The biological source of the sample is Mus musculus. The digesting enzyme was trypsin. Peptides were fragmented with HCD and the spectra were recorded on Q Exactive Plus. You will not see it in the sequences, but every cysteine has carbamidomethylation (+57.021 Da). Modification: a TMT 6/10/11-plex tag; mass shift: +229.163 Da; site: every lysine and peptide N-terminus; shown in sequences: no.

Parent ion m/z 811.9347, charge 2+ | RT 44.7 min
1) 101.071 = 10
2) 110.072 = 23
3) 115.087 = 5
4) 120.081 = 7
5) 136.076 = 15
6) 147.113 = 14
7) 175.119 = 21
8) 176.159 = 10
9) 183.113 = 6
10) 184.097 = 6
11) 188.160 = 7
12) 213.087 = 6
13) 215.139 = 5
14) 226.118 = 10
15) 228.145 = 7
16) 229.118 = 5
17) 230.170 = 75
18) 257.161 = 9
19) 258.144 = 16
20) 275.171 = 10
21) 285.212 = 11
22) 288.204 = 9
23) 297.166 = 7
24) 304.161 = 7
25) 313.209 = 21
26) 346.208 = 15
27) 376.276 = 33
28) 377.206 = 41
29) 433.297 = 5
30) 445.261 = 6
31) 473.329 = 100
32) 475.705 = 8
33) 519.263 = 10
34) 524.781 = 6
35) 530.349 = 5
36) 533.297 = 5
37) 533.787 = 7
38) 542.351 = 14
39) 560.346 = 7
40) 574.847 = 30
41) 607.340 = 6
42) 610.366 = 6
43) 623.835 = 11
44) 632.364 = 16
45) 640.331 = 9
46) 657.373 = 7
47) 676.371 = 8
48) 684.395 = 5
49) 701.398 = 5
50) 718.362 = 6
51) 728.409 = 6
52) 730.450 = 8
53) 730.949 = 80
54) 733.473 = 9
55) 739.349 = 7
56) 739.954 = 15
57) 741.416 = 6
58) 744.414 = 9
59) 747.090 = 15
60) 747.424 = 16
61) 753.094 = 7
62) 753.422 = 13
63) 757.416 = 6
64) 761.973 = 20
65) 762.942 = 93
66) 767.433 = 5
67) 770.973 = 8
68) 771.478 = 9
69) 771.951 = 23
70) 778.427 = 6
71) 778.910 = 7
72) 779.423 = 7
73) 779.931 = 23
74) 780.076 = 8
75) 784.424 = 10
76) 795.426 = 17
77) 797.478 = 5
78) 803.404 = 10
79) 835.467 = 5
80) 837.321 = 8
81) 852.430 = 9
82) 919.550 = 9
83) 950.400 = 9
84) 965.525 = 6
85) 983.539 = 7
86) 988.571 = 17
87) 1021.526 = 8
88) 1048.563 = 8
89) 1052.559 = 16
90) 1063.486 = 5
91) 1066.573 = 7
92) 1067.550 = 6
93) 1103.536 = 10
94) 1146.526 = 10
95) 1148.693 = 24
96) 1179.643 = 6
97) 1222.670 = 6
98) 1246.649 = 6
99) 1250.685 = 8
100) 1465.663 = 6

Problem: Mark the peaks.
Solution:
m/z 376.276: y1+
m/z 473.329: y2+
m/z 640.331: y3+
m/z 1052.559: y7+
m/z 623.835: y9++
m/z 377.206: b1+
m/z 684.395: b4+
m/z 797.478: b5+
m/z 983.539: b7+
m/z 542.351: y3-H3PO4+
m/z 657.373: y4-H3PO4+
m/z 728.409: y5-H3PO4+
m/z 1148.693: y9-H3PO4+
m/z 574.847: y9-H3PO4++
m/z 919.550: b7-CH4SO+
m/z 965.525: b7-H2O+
m/z 762.942: prec-H3PO4++
m/z 779.931: prec-CH4SO++
m/z 607.340: PPLIAD internal
m/z 230.170: whole tag

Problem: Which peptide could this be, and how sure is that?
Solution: M[Oxidation]PPLIADS[Phospho]PK - very high, 99%

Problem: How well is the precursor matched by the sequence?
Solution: Expected m/z 811.9351; deviation -0.5 ppm.

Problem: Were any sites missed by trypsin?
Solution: No missed cleavages.